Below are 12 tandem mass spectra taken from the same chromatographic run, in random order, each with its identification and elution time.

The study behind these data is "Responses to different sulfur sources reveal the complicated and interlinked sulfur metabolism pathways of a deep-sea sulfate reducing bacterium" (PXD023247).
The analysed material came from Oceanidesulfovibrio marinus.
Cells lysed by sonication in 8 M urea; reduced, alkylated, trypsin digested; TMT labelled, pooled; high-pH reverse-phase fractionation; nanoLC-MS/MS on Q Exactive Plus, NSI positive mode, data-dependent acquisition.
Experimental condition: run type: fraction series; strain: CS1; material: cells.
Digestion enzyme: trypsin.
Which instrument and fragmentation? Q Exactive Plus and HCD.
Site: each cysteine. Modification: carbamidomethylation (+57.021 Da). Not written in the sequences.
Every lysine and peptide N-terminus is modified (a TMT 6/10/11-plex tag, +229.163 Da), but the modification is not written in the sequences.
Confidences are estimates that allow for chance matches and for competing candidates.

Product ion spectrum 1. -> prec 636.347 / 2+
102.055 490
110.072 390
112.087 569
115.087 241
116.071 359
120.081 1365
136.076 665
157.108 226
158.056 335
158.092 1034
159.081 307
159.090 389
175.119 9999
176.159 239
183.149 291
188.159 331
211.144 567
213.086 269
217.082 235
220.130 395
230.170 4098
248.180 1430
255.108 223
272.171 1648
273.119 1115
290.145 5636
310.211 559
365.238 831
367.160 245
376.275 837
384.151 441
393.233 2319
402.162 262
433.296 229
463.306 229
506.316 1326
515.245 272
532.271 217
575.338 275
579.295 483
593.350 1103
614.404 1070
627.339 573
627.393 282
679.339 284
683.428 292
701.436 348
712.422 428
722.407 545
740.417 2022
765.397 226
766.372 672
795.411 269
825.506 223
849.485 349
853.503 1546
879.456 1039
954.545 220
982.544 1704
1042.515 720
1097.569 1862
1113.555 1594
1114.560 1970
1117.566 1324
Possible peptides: {"YLSFLEDR": "99%"}
Annotated peaks:
y1 +R: 175.119
y2 +D: 290.145
y4 +LE: 532.271
y5 +F: 679.339
y6 +S: 766.372
y7 +L: 879.456
b1 +Y: 393.233
b2 +L: 506.316
b3 +S: 593.350
b4 +F: 740.417
b5 +L: 853.503
b6 +E: 982.544
b7 +D: 1097.569
y1-H2O: 157.108
y1-NH3: 158.092
y2-NH3: 273.119
y3-NH3: 402.162
y4-NH3: 515.245
b3-H2O: 575.338
b4-H2O: 722.407
a1: 365.238
a4: 712.422
a5: 825.506
a6: 954.545
parent-H2O++: 627.339
immonium E: 102.055
immonium R-NH3: 112.087
immonium F: 120.081
immonium Y: 136.076
whole tag: 230.170
Retention time: 45.1 min

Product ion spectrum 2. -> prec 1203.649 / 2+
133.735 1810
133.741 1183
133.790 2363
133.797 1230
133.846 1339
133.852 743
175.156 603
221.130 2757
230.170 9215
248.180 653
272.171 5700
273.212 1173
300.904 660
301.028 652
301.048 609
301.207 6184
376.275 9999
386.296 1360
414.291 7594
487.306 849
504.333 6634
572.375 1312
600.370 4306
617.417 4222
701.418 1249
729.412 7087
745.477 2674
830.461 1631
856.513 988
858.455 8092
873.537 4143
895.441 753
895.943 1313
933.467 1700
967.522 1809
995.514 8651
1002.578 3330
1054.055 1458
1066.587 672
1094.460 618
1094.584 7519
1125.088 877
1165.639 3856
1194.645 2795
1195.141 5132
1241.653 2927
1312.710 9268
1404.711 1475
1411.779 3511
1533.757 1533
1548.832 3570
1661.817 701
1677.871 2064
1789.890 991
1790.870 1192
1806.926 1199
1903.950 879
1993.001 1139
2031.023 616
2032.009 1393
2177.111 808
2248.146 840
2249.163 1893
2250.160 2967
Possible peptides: {"ALWEEHVFYEQQLQK": "99%"}
Annotated peaks:
y1 +K: 376.275
y2 +Q: 504.333
y3 +L: 617.417
y4 +Q: 745.477
y5 +Q: 873.537
y6 +E: 1002.578
y7 +Y: 1165.639
y8 +F: 1312.710
y9 +V: 1411.779
y10 +H: 1548.832
y11 +E: 1677.871
y12 +E: 1806.926
y13 +W: 1993.001
b1 +A: 301.207
b2 +L: 414.291
b3 +W: 600.370
b4 +E: 729.412
b5 +E: 858.455
b6 +H: 995.514
b7 +V: 1094.584
b8 +F: 1241.653
b9 +Y: 1404.711
b10 +E: 1533.757
b11 +Q: 1661.817
b12 +Q: 1789.890
b12++: 895.441
b14 +LQ: 2031.023
y2-NH3: 487.306
y5-NH3: 856.513
a1: 273.212
a2: 386.296
a3: 572.375
a4: 701.418
a5: 830.461
a6: 967.522
a7: 1066.587
parent-H2O++: 1194.645
parent-NH3++: 1195.141
whole tag: 230.170
b12++ isotope: 895.943
Retention time: 42.9 min

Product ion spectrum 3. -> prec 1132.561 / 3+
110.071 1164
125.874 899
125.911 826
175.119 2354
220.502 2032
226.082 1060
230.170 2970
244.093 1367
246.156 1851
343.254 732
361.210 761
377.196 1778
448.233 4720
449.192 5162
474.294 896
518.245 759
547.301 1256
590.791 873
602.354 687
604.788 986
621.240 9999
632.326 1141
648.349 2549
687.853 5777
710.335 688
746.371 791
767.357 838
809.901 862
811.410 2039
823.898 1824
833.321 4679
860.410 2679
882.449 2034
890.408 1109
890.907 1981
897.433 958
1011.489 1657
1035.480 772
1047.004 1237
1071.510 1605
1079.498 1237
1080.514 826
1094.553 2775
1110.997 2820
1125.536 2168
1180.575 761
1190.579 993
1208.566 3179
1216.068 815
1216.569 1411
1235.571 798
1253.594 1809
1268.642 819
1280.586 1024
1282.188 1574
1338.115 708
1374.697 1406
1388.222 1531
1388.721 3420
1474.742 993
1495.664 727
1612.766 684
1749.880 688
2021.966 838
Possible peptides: {"LCENNPNHPNNIFIDAIKPDGDNCR": "99%"}
Annotated peaks:
y1 +R: 175.119
y3 +NC: 449.192
y5 +GD: 621.240
y7 +PD: 833.321
y8 +K: 1190.579
y10 +AI: 1374.697
y10++: 687.853
y13 +FID: 1749.880
y17++: 1094.553
y20++ +PNH: 1268.642
b1 +L: 343.254
b3 +CE: 632.326
b4 +N: 746.371
b5 +N: 860.410
b7 +PN: 1071.510
b8 +H: 1208.566
b8++: 604.788
b10++ +PN: 710.335
b11++ +N: 767.357
b12++ +I: 823.898
b13++ +F: 897.433
b15 +ID: 2021.966
b15++: 1011.489
b16++ +A: 1047.004
b18++ +IK: 1282.188
b20++ +PD: 1388.222
a8: 1180.575
internal EN-H2O: 226.082
internal EN: 244.093
immonium H: 110.071
whole tag: 230.170
b20++ isotope: 1388.721
Retention time: 38.7 min

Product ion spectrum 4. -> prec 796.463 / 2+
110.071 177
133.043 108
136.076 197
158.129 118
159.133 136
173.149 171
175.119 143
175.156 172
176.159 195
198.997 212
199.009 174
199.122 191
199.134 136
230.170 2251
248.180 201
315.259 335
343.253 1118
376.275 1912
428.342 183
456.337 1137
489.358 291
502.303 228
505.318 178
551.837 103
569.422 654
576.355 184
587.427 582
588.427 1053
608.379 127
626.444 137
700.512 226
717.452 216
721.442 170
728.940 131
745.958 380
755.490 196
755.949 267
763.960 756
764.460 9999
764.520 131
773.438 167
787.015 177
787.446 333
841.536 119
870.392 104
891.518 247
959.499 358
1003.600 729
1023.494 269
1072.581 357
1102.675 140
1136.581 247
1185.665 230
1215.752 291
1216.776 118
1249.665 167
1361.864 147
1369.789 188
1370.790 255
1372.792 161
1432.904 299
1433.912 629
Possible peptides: {"LIIGENM[+15.9949]AEK": "99%"}
Annotated peaks:
y1 +K: 376.275
y2 +E: 505.318
y3 +A: 576.355
y7: 1023.494
y8 +I: 1136.581
y9 +I: 1249.665
b1 +L: 343.253
b2 +I: 456.337
b3 +I: 569.422
b4 +G: 626.444
b5 +E: 755.490
y5-CH4SO: 773.438
y7-CH4SO: 959.499
y8-CH4SO: 1072.581
y9-CH4SO: 1185.665
a1: 315.259
a2: 428.342
parent-CH4SO++: 764.460
parent-H2O++: 787.446
whole tag: 230.170
Retention time: 35.3 min

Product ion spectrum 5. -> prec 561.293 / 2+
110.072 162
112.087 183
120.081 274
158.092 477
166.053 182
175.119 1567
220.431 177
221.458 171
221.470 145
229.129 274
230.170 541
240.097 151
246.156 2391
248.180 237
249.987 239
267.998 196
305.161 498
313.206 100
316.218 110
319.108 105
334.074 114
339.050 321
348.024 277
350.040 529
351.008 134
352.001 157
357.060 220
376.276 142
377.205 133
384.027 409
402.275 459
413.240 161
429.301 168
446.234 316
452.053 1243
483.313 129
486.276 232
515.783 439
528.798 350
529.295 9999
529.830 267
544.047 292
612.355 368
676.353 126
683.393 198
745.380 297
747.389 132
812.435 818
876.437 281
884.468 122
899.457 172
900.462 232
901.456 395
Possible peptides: {"M[+15.9949]AVEAEAR": "90%"}
Annotated peaks:
y1 +R: 175.119
y2 +A: 246.156
y4 +AE: 446.234
y7 +AVE: 745.380
b1 +M[+15.9949]: 377.205
b4 +AVE: 676.353
b5 +A: 747.389
b6 +E: 876.437
y1-NH3: 158.092
y2-NH3: 229.129
b3-CH4SO: 483.313
b3-H2O: 529.295
b4-CH4SO: 612.355
b5-CH4SO: 683.393
b6-CH4SO: 812.435
immonium R-NH3: 112.087
whole tag: 230.170
Retention time: 9.6 min

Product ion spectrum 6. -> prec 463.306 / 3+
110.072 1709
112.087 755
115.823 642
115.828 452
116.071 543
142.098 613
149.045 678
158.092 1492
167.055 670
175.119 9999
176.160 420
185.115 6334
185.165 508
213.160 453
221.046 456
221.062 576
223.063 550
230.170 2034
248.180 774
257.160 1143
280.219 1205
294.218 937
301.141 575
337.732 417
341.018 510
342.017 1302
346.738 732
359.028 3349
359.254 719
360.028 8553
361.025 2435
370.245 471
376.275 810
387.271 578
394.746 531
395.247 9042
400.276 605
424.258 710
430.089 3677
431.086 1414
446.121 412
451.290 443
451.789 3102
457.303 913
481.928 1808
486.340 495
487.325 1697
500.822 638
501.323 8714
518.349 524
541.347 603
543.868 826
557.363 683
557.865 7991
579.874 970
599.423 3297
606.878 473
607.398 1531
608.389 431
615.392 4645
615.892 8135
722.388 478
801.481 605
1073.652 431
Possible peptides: {"KSDLVLVR": "99%"}
Annotated peaks:
y1 +R: 175.119
y3 +LV: 387.271
y4 +V: 486.340
y5 +L: 599.423
y7 +SD: 801.481
b1++ +K: 294.218
b2++ +S: 337.732
b3++ +D: 395.247
b4++ +L: 451.789
b5++ +V: 501.323
b6++ +L: 557.865
b7++ +V: 607.398
y1-NH3: 158.092
y2-NH3: 257.160
y3-NH3: 370.245
parent-H2O+++: 457.303
internal LV-CO: 185.165
internal LV: 213.160
immonium R-NH3: 112.087
whole tag: 230.170
Retention time: 28.8 min

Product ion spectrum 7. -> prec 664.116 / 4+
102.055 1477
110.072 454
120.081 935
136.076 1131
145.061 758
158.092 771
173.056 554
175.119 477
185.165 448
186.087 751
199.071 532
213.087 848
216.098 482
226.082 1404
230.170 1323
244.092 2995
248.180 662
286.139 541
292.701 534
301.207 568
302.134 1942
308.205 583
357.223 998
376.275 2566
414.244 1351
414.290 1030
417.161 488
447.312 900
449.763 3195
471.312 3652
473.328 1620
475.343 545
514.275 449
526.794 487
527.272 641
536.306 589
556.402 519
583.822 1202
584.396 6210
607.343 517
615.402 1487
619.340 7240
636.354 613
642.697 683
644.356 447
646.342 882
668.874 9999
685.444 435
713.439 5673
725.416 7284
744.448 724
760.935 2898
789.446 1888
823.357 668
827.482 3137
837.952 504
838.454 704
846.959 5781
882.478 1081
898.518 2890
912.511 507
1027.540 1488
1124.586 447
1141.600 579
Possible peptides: {"ALGLENANGALVANAM[+15.9949]PGEPAAK": "99%"}
Annotated peaks:
y1 +K: 376.275
y2 +A: 447.312
y4 +PA: 615.402
y4++: 308.205
y5 +E: 744.448
y7++ +PG: 449.763
b1 +A: 301.207
b2 +L: 414.290
b3 +G: 471.312
b4 +L: 584.396
b5 +E: 713.439
b6 +N: 827.482
b7 +A: 898.518
y8-H2O: 1027.540
y8-H2O++: 514.275
a4: 556.402
a5: 685.444
immonium E: 102.055
whole tag: 230.170
Retention time: 36.2 min

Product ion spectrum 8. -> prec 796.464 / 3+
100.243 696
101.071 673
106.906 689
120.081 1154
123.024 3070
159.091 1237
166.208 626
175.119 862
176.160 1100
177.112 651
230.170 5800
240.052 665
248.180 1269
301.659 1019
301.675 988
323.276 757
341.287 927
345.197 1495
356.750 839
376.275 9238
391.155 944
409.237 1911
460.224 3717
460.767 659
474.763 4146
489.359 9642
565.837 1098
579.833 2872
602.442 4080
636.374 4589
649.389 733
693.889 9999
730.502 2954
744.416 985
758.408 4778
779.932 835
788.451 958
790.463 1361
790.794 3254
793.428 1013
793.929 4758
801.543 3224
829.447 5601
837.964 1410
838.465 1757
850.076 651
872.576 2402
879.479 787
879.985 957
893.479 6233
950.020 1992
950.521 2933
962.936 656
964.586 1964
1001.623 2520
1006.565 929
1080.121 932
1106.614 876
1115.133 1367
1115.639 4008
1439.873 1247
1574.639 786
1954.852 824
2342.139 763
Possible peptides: {"DDMKPILDEAAQIIK": "99%"}
Annotated peaks:
y1 +K: 376.275
y2 +I: 489.359
y3 +I: 602.442
y4 +Q: 730.502
y5 +A: 801.543
y6 +A: 872.576
y7 +E: 1001.623
y11: 1439.873
y13++ +MK: 964.586
b1 +D: 345.197
b2 +D: 460.224
b4++ +MK: 474.763
b6++ +PI: 579.833
b7++ +L: 636.374
b8++ +D: 693.889
b9++ +E: 758.408
b10++ +A: 793.929
b11++ +A: 829.447
b12++ +Q: 893.479
b13++ +I: 950.020
b14++ +I: 1006.565
parent-H2O+++: 790.463
parent-NH3+++: 790.794
immonium Q: 101.071
whole tag: 230.170
b13++ isotope: 950.521
Retention time: 59.5 min

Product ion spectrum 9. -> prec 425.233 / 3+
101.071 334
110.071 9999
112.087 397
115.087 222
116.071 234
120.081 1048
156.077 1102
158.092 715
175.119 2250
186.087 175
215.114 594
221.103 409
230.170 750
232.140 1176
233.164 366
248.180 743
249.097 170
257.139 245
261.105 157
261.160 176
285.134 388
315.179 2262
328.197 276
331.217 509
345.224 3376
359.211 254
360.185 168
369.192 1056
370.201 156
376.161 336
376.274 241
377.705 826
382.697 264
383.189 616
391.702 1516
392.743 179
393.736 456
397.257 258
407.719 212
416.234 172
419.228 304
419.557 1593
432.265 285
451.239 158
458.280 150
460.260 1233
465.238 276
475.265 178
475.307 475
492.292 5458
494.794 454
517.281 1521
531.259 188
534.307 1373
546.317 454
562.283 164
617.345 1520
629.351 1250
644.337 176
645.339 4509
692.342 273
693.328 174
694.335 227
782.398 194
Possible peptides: {"TEGQHFLGR": "99%"}
Annotated peaks:
y1 +R: 175.119
y2 +G: 232.140
y3 +L: 345.224
y4 +F: 492.292
y5 +H: 629.351
y5++: 315.179
y7++ +GQ: 407.719
b1 +T: 331.217
b2 +E: 460.260
b3 +G: 517.281
b4 +Q: 645.339
b5 +H: 782.398
b5++: 391.702
b6++ +F: 465.238
y1-NH3: 158.092
y2-NH3: 215.114
y3-NH3: 328.197
y4-NH3: 475.265
b5-H2O++: 382.697
b5-NH3++: 383.189
a2: 432.265
a4: 617.345
parent-H2O+++: 419.228
parent-NH3+++: 419.557
internal GQ: 186.087
internal FL-CO: 233.164
internal HF-CO: 257.139
internal FL: 261.160
internal HF: 285.134
immonium Q: 101.071
immonium H: 110.071
immonium R-NH3: 112.087
immonium F: 120.081
whole tag: 230.170
Retention time: 15.9 min

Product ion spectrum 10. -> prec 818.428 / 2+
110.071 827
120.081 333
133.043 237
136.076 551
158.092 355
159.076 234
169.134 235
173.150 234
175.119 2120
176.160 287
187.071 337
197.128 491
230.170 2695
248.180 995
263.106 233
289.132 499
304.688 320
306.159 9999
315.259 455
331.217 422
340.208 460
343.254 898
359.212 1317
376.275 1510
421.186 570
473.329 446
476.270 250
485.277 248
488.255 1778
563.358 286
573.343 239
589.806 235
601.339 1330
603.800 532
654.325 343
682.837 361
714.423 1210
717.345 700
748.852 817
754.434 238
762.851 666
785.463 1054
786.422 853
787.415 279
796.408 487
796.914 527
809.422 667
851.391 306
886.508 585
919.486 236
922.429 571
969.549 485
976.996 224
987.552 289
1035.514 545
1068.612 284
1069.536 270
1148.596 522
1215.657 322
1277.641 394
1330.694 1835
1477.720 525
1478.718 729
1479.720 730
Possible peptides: {"EEILATTVEDMR": "99%"}
Annotated peaks:
y1 +R: 175.119
y2 +M: 306.159
y3 +D: 421.186
y7: 851.391
y8 +A: 922.429
y9 +L: 1035.514
y10 +I: 1148.596
y11 +E: 1277.641
b1 +E: 359.212
b2 +E: 488.255
b3 +I: 601.339
b4 +L: 714.423
b5 +A: 785.463
b6 +T: 886.508
b7 +T: 987.552
b9 +VE: 1215.657
b10 +D: 1330.694
y1-NH3: 158.092
y2-NH3: 289.132
b7-H2O: 969.549
b8-H2O: 1068.612
a1: 331.217
a3: 573.343
parent-H2O++: 809.422
whole tag: 230.170
Retention time: 41.0 min

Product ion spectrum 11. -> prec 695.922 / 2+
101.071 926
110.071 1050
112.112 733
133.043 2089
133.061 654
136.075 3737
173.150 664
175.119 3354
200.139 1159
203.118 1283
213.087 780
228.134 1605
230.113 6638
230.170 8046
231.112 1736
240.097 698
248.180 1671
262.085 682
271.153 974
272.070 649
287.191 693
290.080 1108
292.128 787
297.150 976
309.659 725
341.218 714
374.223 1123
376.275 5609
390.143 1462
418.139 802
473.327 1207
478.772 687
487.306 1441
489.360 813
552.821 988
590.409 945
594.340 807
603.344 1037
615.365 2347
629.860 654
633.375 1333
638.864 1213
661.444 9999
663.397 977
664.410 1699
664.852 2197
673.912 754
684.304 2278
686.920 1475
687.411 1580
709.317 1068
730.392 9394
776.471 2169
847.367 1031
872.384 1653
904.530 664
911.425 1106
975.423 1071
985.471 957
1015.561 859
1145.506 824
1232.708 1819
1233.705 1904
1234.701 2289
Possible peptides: {"GSLQDATIK": "99%"}
Annotated peaks:
y1 +K: 376.275
y2 +I: 489.360
y3 +T: 590.409
y4 +A: 661.444
y5 +D: 776.471
y6 +Q: 904.530
y8++ +SL: 552.821
b1 +G: 287.191
b2 +S: 374.223
b3 +L: 487.306
b4 +Q: 615.365
b5 +D: 730.392
b8 +ATI: 1015.561
parent-NH3++: 687.411
immonium Q: 101.071
whole tag: 230.170
Retention time: 24.8 min

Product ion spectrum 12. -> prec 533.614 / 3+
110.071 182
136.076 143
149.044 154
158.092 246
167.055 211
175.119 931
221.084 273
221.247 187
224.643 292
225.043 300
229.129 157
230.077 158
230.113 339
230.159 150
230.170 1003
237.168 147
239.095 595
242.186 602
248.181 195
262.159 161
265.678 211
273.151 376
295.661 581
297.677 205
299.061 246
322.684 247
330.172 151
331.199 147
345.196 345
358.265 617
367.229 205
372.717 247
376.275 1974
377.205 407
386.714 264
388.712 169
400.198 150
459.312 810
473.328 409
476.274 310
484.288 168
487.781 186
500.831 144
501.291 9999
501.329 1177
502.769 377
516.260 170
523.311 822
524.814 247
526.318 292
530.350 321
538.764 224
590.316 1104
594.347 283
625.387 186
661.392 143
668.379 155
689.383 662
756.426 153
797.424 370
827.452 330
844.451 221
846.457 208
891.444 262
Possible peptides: {"M[+15.9949]VNVSDNAM[+15.9949]K": "99%"}
Annotated peaks:
y1 +K: 376.275
y2 +M[+15.9949]: 523.311
y2++: 262.159
y3 +A: 594.347
y3++: 297.677
b1 +M[+15.9949]: 377.205
b2 +V: 476.274
b3 +N: 590.316
b4 +V: 689.383
b6 +SD: 891.444
y1-H2O: 358.265
y2-CH4SO: 459.312
y2-CH4SO++: 230.159
y3-CH4SO: 530.350
y3-CH4SO++: 265.678
b3-CH4SO: 526.318
b4-CH4SO: 625.387
a4: 661.392
whole tag: 230.170
Retention time: 18.2 min